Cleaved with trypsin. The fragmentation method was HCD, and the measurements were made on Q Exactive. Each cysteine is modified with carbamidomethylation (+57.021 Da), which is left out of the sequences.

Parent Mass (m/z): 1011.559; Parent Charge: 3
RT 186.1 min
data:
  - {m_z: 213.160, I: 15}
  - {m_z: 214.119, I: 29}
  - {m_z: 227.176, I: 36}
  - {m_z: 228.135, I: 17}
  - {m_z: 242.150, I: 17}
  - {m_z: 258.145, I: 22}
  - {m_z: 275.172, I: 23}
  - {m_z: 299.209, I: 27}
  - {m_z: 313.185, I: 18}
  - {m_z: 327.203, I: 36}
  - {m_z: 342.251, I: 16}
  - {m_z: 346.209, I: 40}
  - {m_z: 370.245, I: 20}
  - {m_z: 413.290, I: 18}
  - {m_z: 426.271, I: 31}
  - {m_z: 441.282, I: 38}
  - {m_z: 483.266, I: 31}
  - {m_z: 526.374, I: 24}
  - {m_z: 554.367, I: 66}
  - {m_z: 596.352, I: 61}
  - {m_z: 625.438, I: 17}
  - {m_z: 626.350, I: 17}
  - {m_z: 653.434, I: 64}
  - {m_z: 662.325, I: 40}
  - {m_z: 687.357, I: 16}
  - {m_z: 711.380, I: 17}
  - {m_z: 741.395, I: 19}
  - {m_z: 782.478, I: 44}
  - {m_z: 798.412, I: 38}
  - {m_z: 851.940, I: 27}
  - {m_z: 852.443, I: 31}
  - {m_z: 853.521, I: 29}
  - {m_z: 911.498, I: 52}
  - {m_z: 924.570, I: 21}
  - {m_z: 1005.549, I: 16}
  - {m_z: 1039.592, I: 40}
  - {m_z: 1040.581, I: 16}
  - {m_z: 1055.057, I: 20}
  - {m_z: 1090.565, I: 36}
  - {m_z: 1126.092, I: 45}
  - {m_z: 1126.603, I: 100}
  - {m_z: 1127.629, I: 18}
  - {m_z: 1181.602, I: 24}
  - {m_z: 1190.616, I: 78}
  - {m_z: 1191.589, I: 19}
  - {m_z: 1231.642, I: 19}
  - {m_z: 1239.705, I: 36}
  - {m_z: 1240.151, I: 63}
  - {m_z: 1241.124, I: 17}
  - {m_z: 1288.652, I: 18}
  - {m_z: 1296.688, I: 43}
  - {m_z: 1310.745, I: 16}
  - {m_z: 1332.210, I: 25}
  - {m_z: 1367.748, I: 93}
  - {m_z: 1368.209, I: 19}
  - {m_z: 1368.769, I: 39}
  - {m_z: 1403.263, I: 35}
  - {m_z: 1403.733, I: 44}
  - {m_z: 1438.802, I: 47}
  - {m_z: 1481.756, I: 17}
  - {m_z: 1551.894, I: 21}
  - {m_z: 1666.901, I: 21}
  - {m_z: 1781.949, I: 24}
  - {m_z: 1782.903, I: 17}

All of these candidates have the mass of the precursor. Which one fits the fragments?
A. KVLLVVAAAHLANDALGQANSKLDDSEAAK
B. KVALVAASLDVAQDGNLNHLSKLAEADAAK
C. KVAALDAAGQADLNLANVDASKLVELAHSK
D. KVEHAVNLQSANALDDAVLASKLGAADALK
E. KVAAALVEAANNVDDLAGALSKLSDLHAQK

E fits best.

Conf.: good, 90%
Peak annotations:
y(22)^2+i: 1126.60
y(13): 1367.75
y(23)^2: 1190.62
b(6): 554.37
b(7): 653.43
y(24)^2: 1240.15
y(5): 596.35
y(8): 911.50
y(14): 1438.80
y(22)^2: 1126.09
b(8): 782.48
y(25)^2: 1296.69
y(3): 346.21
y(9): 1039.59
b(5): 441.28
y(7): 798.41
y(11): 1239.71
AAAL internal: 327.20
y(21)^2: 1090.57
y(28)^2: 1403.26
y(4): 483.27
b(9): 853.52
NV internal: 214.12
b(3): 299.21
y(26)^2: 1332.21
y(17): 1781.95
y(23)-18^2: 1181.60
a(6): 526.37
y(2): 275.17
y(2)-17: 258.15
y(16): 1666.90
y(15): 1551.89
y(20)^2: 1055.06
b(4): 370.25
b(15)^2: 741.40
y(24)-17^2: 1231.64
a(5): 413.29
VAAA internal: 313.19
VAA internal: 242.15
a(7): 625.44
b(13)^2: 626.35
b(15): 1481.76
y(6): 711.38
y(12): 1310.75
precursor-18^3: 1005.55
a(4): 342.25
LV internal: 213.16